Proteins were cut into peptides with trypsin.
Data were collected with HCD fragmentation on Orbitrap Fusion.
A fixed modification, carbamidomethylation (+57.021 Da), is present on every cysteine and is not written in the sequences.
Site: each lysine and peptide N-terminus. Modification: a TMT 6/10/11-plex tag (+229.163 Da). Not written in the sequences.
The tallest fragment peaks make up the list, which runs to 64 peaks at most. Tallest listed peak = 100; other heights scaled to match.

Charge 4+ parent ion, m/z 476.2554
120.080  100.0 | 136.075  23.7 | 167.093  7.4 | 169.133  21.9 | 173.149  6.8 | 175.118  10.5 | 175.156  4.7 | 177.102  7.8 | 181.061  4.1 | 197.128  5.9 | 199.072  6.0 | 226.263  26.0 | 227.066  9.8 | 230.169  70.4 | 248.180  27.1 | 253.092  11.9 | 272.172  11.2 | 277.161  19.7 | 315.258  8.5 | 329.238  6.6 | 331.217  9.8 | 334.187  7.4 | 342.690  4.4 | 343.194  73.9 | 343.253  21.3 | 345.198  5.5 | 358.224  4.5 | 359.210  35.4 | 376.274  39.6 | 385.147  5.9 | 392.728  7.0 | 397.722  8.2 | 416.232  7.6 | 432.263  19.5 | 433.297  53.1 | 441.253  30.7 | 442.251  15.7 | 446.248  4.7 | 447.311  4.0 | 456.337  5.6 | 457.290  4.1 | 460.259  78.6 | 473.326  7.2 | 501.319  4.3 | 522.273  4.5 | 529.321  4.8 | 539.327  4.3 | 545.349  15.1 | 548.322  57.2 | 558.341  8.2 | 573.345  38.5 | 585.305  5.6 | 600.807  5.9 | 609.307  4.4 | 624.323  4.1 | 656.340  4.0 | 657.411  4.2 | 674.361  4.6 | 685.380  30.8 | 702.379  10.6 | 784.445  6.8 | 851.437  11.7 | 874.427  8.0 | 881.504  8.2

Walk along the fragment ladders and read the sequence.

Charge 4+ and m/z 476.2554 put the neutral mass of the precursor at 1900.992 Da.

y series, read from the C-terminus, starting from water plus a proton (19.018):
y1 376.274: +357.256 = K(+229.16)
y2 433.297: +57.023 = G
y3 548.322: +115.025 = D
y4 685.380: +137.058 = H
y5 784.445: +99.065 = V
y6 881.504: +97.059 = P
Delta mass, final y ion to intact peptide (MH+): 1020.50 = a gap, left open

From a start of one proton (1.007), the b ions read from the N-terminal end:
b1 359.210: +358.203 = E with the terminal +229.16
b2 460.259: +101.049 = T
b3 573.345: +113.086 = L/I
b4 702.379: +129.034 = E
b6 874.427: +172.048 = maybe D + G; order not shown

The complement of y 881.504 lies 147.08 from b 874.427: F

Combined: ETLE<172.048>FPVHDGK. These steps give only the mass of each gap. Mass does not tell L from I, so L stands for either.

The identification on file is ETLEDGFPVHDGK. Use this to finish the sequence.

Gap 172.048 -> DG (172.048)
Its calculated mass is 1900.994 Da, and the precursor gives 1900.992.

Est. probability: 0.99
Annotated peaks: 376.274: y1 +K | 433.297: y2 +G | 548.322: y3 +D | 685.380: y4 +H | 343.194: y4(2+) | 784.445: y5 +V | 392.728: y5(2+) | 881.504: y6 +P | 441.253: y6(2+) | 600.807: y9(2+) +DGF | 359.210: b1 +E | 460.259: b2 +T | 573.345: b3 +L | 702.379: b4 +E | 874.427: b6 +DG | 334.187: y4-H2O(2+) | 656.340: y10-H2O(2+) | 442.251: b2-H2O | 331.217: a1 | 432.263: a2 | 545.349: a3 | 169.133: internal PV-CO | 197.128: internal PV | 253.092: internal HD | 120.080: imm. F | 230.169: cleaved tag